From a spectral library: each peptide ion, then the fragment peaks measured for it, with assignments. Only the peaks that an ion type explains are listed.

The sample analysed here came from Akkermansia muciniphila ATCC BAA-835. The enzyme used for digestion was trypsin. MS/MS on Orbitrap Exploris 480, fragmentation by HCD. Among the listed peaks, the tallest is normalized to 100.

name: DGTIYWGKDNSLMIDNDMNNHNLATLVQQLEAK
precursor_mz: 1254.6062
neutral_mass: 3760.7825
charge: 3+
mass_to_charge: [129.10,147.11,218.15,274.10,369.18,387.19,460.28,550.25,588.34,716.39,815.46,912.48,1027.02,1029.58,1084.53,1100.63,1206.58,1248.61,1248.93,1327.75,1421.20,1513.74]
RelativeIntensity: [67,27,45,54,49,37,28,43,30,52,37,30,46,37,31,44,33,32,100,32,36,66]
ann: ["y1-H2O","y1","y2","b3","b4-H2O","b4","y4","b5","y5","y6","y7","y16^2","y18^2","y9","y19^2","y10","y21^2","prec-H2O^3","prec-NH3^3","y12","y25^2","y27^2"]
Estimated confidence: confident